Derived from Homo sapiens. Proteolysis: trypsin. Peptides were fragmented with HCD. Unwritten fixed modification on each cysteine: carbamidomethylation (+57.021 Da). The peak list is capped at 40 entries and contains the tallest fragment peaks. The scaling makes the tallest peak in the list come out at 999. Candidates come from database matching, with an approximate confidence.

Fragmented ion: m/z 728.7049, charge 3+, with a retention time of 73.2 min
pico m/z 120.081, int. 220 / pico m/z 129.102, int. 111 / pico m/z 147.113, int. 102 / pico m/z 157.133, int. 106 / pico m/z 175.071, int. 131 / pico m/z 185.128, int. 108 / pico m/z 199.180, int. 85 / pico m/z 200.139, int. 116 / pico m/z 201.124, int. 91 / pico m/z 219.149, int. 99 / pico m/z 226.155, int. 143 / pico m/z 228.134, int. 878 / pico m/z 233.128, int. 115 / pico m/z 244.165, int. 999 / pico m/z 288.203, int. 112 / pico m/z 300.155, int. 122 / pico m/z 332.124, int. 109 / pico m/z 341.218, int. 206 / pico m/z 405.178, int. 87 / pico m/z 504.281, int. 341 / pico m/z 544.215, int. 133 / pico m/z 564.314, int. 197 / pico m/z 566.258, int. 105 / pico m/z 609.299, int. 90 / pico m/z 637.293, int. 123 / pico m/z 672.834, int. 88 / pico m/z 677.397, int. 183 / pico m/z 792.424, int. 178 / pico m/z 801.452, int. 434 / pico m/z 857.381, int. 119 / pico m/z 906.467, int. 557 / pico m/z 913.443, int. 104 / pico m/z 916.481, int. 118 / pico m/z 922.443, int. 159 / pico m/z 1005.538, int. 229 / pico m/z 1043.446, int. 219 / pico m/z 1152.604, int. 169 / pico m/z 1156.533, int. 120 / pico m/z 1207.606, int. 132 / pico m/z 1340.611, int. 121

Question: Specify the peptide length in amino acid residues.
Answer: It has 19 residues.

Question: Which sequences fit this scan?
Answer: [Carbamyl]-ALLADIEAHYQDPSLPYPK (confidence 99%)

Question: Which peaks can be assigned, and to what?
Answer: y(1)+ (147.113), y(2)+ (244.165), y(4)+ (504.281), y(7)+ (801.452), y(8)+ (916.481), y(10)+ (1207.606), y(11)++ (672.834), y(16)++ (922.443), b(2)+ (228.134), b(3)+ (341.218), y(1)-H2O+ (129.102), y(2)-H2O+ (226.155), y(16)-H2O++ (913.443), a(2)+ (200.139), internal-LA-CO (157.133), internal-LA (185.128), internal-SL (201.124), internal-LAD (300.155), internal-HYQD (544.215)

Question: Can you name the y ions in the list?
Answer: y1, y2, y4, y7, y8, y10, y11 and y16.

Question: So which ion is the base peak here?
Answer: It is y(2)+ at m/z 244.165: the last 2 residues (PK), charge 1+.

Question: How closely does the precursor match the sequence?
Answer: m/z calculated: 728.7039. Resulting error: +1.4 ppm.

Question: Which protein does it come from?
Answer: WASH complex subunit 5 (WASHC5, Q12768), residues 986 to 1004.